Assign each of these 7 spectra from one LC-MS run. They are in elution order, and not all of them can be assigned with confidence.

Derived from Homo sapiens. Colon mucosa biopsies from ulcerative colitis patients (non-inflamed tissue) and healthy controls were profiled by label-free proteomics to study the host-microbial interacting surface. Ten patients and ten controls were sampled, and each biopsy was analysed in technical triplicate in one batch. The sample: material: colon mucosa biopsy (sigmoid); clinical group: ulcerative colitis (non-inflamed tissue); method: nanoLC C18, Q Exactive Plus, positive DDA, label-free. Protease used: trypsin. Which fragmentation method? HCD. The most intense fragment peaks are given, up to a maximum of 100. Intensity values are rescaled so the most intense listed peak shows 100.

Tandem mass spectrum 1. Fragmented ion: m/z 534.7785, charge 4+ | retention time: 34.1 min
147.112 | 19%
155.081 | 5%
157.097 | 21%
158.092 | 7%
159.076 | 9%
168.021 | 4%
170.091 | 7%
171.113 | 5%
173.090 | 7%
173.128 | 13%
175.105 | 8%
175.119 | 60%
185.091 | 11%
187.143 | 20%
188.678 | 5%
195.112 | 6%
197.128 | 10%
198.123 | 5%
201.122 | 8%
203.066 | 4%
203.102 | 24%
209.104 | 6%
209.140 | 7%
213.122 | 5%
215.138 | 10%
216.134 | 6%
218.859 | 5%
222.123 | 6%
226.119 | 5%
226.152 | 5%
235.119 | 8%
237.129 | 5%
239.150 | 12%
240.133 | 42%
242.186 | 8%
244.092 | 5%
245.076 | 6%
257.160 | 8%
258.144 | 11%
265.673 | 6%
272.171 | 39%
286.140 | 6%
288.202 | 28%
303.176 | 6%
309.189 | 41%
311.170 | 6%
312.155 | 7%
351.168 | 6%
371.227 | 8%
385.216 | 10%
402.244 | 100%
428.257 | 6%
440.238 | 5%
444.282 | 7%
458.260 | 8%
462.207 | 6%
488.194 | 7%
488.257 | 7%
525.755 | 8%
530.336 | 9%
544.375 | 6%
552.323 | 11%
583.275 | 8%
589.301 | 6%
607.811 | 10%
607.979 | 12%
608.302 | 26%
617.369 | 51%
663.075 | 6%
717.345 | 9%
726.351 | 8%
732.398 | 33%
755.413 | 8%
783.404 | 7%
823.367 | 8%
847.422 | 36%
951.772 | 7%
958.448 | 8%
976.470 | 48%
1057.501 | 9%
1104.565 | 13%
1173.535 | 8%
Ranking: {"TTIKEISMQKEDDSKNLR": 0.99}
Theoretical neutral mass: 2135.0892 Da
Protein: Desmoplakin (DSP, P15924)
Location: 1219-1236
Interpreted peaks:
y(1) 175.119
y(2) 288.202
y(3) 402.244
y(4) 530.336
y(4) 2+ 265.673
y(5) 617.369
y(5) 2+ 309.189
y(6) 732.398
y(7) 847.422
y(8) 976.470
y(9) 1104.565
b(2) 203.102
b(4) 444.282
y(1)-NH3 158.092
y(3)-NH3 385.216
y(4)-NH3 2+ 257.160
y(8)-H2O 958.448
y(10)-H2O 2+ 607.811
y(10)-NH3 2+ 608.302
y(12)-NH3 2+ 717.345
b(2)-H2O 185.091
a(2) 175.105
int(IS-CO) 173.128
int(TI-CO) 187.143
int(TI-H2O) 197.128
int(SK-H2O) 198.123
int(IS) 201.122
int(DS) 203.066
int(TI) 215.138
int(SK) 216.134
int(KE-H2O) 240.133
int(IK) 242.186
int(ED) 245.076
int(KE) 258.144
int(IKE) 371.227
int(KEIS) 458.260
int(KEDD) 488.194

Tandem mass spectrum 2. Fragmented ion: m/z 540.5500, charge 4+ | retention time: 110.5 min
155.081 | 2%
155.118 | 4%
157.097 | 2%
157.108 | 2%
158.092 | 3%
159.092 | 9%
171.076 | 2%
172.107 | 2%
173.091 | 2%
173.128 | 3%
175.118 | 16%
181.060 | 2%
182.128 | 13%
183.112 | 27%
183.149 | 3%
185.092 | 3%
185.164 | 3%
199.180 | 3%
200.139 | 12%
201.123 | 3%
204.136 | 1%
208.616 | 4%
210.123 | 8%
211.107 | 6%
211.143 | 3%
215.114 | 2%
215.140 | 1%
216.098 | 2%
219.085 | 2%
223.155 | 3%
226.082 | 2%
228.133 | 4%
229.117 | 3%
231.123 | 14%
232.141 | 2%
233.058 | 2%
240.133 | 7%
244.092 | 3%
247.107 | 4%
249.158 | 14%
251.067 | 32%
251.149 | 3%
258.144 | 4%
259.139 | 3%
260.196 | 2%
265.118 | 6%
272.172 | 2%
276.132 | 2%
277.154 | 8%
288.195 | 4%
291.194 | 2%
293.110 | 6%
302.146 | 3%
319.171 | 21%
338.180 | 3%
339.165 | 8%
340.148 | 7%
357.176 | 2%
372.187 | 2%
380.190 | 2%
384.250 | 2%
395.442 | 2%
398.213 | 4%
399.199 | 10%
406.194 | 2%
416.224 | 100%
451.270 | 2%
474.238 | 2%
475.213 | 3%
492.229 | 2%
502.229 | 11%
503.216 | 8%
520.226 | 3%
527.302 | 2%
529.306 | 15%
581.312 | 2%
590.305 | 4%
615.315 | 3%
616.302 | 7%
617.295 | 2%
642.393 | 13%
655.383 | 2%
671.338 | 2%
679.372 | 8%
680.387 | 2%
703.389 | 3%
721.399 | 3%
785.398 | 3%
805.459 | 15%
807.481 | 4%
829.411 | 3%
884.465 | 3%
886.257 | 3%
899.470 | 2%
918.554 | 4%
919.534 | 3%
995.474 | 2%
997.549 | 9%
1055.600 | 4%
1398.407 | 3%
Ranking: {"QVEYLVNEKHIYLLPSGR as its M+1 isotope": 0.90}
Theoretical neutral mass: 2157.1582 Da
Protein: Aspartate aminotransferase, cytoplasmic (GOT1, P17174)
Location: 370-387
Interpreted peaks:
y(1) 175.118
y(2) 232.141
y(3) 319.171
y(4) 416.224
y(4) 2+ 208.616
y(5) 529.306
y(6) 642.393
y(7) 805.459
y(8) 918.554
y(9) 1055.600
b(2) 228.133
b(3) 357.176
y(1)-H2O 157.108
y(1)-NH3 158.092
y(2)-NH3 215.114
y(3)-NH3 302.146
y(4)-H2O 398.213
y(4)-NH3 399.199
b(2)-H2O 210.123
b(2)-NH3 211.107
b(3)-H2O 339.165
b(3)-NH3 340.148
b(4)-H2O 502.229
b(4)-NH3 503.216
b(5)-H2O 615.315
b(5)-NH3 616.302
b(7)-NH3 829.411
a(2) 200.139
int(PS-CO) 157.097
int(LP-CO) 183.149
int(PS) 185.092
int(VE-CO) 201.123
int(LP) 211.143
int(NE-CO) 216.098
int(HI-CO) 223.155
int(NE-H2O) 226.082
int(VE) 229.117
int(EK-H2O) 240.133
int(NE) 244.092
int(YL-CO) 249.158
int(HI) 251.149
int(EK) 258.144
int(EY-CO) 265.118
int(YL) 277.154
int(EY) 293.110
int(NEK) 372.187
int(EYL) 406.194

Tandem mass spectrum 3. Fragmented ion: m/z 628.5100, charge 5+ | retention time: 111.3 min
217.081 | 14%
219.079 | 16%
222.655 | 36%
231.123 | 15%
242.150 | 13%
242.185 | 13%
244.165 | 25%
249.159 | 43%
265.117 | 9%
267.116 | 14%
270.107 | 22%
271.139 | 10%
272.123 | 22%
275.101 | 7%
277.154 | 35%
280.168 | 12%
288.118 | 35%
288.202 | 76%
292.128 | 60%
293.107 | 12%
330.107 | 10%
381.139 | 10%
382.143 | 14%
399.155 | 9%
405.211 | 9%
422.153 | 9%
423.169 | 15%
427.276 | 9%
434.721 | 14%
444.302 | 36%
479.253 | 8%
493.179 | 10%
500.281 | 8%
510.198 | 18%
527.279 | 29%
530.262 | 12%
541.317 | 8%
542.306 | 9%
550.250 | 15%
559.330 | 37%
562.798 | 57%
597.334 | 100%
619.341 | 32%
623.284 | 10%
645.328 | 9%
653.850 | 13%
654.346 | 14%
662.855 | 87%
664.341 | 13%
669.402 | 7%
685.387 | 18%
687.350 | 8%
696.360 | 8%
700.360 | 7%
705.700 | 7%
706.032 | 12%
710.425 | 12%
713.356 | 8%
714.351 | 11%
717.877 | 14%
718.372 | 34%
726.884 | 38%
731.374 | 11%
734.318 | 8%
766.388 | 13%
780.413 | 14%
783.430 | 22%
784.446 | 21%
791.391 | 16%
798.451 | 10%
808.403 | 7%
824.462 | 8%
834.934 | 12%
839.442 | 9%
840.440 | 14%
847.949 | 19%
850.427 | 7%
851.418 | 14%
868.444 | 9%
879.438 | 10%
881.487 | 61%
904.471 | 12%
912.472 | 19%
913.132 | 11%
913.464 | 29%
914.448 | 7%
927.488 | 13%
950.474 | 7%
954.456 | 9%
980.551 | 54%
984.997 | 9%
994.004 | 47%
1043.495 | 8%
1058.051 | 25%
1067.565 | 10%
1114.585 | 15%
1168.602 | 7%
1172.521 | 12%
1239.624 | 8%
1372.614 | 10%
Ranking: {"AEAESMYQIKYEELQSLAGKHGDDLRR as its M+1 isotope": 0.85, "none of these": 0.15}
Theoretical neutral mass: 3136.5248 Da
Protein: Keratin, type II cytoskeletal 8 (KRT8, P05787)
Location: 276-302
Interpreted peaks:
y(3) 444.302
y(3) 2+ 222.655
y(4) 559.330
y(4) 2+ 280.168
y(6) 731.374
y(7) 868.444
y(7) 2+ 434.721
y(9) 2+ 527.279
y(10) 2+ 562.798
y(11) 2+ 619.341
y(12) 2+ 662.855
y(13) 2+ 726.884
y(14) 2+ 783.430
y(15) 2+ 847.949
y(16) 2+ 912.472
y(17) 2+ 994.004
y(18) 2+ 1058.051
y(18) 3+ 705.700
y(19) 2+ 1114.585
y(21) 3+ 840.440
y(23) 3+ 913.132
b(3) 272.123
y(3)-NH3 427.276
y(4)-H2O 541.317
y(4)-NH3 542.306
y(6)-NH3 714.351
y(7)-H2O 850.427
y(7)-NH3 851.418
y(12)-H2O 2+ 653.850
y(12)-NH3 2+ 654.346
y(13)-H2O 2+ 717.877
y(13)-NH3 2+ 718.372
y(15)-NH3 2+ 839.442
y(17)-H2O 2+ 984.997
int(ES) 217.081
int(SM) 219.079
int(QI) 242.150
int(IK) 242.185
int(AES-H2O) 270.107
int(AES) 288.118
int(YQ) 292.128
int(SMY) 382.143
int(YQI) 405.211
int(YEE) 422.153
int(MYQ) 423.169
int(SMYQ) 510.198
int(KYEE) 550.250
y(18) 3+ 13C 706.032
y(23) 3+ 13C 913.464

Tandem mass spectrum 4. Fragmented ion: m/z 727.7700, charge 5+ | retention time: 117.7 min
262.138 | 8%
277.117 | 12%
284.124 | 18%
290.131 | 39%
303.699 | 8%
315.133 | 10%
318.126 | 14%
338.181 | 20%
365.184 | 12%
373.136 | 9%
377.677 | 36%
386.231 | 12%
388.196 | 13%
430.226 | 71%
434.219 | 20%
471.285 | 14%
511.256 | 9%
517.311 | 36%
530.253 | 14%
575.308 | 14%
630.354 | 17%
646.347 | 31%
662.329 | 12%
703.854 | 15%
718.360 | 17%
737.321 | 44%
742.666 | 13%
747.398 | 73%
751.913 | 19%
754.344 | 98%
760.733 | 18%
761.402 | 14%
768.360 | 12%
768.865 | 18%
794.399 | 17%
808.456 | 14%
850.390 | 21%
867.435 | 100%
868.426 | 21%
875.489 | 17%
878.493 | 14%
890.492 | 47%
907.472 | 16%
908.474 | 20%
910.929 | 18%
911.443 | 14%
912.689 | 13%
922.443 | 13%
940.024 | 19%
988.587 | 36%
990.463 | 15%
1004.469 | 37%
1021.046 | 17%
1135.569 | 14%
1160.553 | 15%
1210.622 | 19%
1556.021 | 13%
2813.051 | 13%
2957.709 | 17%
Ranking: {"NPQREEIIGN(+0.98)GEQQYVYLKDGDVIKTEGATLR": 0.75, "NPQREEIIGNGEQQ(+0.98)YVYLKDGDVIKTEGATLR": 0.05, "NPQREEIIGNGEQ(+0.98)QYVYLKDGDVIKTEGATLR": 0.05}
The fragments leave the site open.
Protein: Endoribonuclease LACTB2 (LACTB2, Q53H82)
Location: 107-138
Interpreted peaks for the leading candidate:
y(5) 517.311
y(6) 646.347
y(7) 747.398
y(8) 875.489
y(9) 988.587
y(12) 2+ 630.354
y(14) 2+ 751.913
y(15) 2+ 808.456
y(18) 2+ 1021.046
b(6) 754.344
b(6) 2+ 377.677
b(7) 867.435
b(7) 2+ 434.219
b(6)-NH3 737.321
b(7)-NH3 850.390

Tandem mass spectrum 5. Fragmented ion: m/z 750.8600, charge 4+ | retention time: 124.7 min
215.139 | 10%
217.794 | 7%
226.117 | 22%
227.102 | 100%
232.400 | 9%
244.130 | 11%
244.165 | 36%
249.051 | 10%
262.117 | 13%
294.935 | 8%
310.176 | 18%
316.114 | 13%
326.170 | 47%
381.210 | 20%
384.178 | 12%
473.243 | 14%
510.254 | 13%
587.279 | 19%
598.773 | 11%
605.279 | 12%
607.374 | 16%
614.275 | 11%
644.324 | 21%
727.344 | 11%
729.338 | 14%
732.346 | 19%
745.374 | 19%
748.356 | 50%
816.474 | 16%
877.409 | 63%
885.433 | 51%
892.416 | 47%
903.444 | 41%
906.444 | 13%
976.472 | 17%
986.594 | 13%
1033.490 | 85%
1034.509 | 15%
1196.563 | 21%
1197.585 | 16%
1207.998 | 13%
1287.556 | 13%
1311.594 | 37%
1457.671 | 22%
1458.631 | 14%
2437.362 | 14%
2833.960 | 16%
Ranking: {"ATDKDITGTLSNPEVFNYGVETHEAYK as its M+1 isotope": 0.50, "ATDKDITGTLSNPEVFN(+0.98)YGVETHEAYK": 0.30, "none of these": 0.20}
Either deamidation, or the instrument picked a heavier isotope.
Protein: Ribosyldihydronicotinamide dehydrogenase [quinone] (NQO2, P16083)
Location: 51-77
Interpreted peaks for the leading candidate:
y(2) 310.176
y(3) 381.210
y(4) 510.254
y(6) 748.356
y(7) 877.409
y(8) 976.472
y(9) 1033.490
y(10) 1196.563
y(10) 2+ 598.773
y(12) 1457.671
y(12) 2+ 729.338
b(6) 644.324
b(7) 745.374
b(9) 903.444
b(9)-H2O 885.433
int(IT) 215.139
int(PE) 227.102
int(DK) 244.130
int(FN) 262.117
int(PEV) 326.170
int(PEVF) 473.243
int(PEVFN) 587.279

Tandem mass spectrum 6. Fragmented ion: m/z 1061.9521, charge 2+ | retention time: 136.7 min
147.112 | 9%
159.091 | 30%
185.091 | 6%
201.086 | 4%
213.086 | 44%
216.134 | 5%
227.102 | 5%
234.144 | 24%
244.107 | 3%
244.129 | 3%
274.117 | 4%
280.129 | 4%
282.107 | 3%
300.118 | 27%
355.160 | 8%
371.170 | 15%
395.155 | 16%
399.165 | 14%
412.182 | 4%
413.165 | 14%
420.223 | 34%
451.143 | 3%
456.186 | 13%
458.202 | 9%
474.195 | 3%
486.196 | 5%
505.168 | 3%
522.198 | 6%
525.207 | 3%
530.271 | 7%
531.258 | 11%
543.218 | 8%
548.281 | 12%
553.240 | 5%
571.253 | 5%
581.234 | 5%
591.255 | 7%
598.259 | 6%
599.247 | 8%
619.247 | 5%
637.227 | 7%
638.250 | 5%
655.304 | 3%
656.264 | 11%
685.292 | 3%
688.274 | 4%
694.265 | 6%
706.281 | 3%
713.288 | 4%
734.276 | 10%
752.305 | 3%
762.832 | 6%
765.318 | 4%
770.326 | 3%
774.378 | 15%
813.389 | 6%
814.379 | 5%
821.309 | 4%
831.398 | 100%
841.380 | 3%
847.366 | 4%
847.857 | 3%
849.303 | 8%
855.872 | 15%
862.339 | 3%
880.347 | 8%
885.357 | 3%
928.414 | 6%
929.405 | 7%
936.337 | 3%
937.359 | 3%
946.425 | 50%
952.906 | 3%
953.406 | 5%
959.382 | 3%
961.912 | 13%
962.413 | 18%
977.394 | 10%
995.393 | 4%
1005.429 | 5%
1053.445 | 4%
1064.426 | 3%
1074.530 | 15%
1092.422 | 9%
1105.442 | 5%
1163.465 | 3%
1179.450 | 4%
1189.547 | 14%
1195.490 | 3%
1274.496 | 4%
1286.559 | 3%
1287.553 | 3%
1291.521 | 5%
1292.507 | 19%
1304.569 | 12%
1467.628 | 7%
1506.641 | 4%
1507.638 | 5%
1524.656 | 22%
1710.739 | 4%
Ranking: {"(+43.01)-ASPDWGYDDKNGPEQWSK": 0.90}
Theoretical neutral mass: 2121.9028 Da
Protein: Carbonic anhydrase 1 (CA1, P00915)
Location: 2-19
Interpreted peaks:
y(1) 147.112
y(2) 234.144
y(3) 420.223
y(4) 548.281
y(6) 774.378
y(7) 831.398
b(11) 1292.507
y(2)-H2O 216.134
y(4)-H2O 530.271
y(4)-NH3 531.258
y(7)-H2O 813.389
y(8)-NH3 928.414
y(11)-NH3 1286.559
y(13)-NH3 1506.641
y(16)-NH3 2+ 952.906
b(11)-H2O 1274.496
b(11)-NH3 2+ 638.250
precursor-NH3 2+ 1053.445
int(SPD-H2O) 282.107
int(SPD) 300.118
int(PEQ) 355.160
int(PDW) 399.165
int(GPEQ) 412.182
int(GYDD) 451.143
int(PDWG) 456.186
int(SPDW) 486.196
int(DWGY) 522.198
int(PDWGY) 619.247
int(PDWGYD) 734.276
immonium W 159.091
y(16)-NH3 2+ 13C 953.406
y(11)-NH3 13C 1287.553
y(13)-NH3 13C 1507.638

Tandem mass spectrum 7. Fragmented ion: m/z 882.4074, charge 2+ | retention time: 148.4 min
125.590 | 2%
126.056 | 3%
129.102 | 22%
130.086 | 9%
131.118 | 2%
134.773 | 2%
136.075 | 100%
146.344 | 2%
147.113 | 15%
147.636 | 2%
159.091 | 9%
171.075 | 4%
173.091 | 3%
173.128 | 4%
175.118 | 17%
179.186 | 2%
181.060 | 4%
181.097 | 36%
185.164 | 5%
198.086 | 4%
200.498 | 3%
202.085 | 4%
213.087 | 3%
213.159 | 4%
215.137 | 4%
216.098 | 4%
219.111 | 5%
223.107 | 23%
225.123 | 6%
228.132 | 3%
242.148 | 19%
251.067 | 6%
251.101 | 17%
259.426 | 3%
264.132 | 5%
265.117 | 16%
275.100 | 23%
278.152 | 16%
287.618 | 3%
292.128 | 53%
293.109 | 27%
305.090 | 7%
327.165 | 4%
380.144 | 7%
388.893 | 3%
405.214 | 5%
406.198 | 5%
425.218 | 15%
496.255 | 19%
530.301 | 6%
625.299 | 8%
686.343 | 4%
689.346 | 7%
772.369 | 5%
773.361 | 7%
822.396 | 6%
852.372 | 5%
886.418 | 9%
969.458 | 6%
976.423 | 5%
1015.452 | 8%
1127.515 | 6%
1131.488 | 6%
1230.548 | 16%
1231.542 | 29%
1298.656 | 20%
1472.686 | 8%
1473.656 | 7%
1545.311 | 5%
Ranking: {"YQLQSQENFEAFMK as its M+1 isotope": 0.85, "none of these": 0.15}
Theoretical neutral mass: 1761.8032 Da
Protein: Fatty acid-binding protein, liver (FABP1, P07148)
Location: 7-20
Interpreted peaks:
y(1) 147.113
y(2) 278.152
y(3) 425.218
y(4) 496.255
y(5) 625.299
y(6) 772.369
y(7) 886.418
y(8) 1015.452
y(10) 1230.548
b(2) 292.128
b(3) 405.214
y(1)-H2O 129.102
y(1)-NH3 130.086
b(2)-NH3 275.100
a(2) 264.132
int(QS-H2O) 198.086
int(QS) 216.098
int(AF) 219.111
int(QL) 242.148
immonium Y 136.075
y(10) 13C 1231.542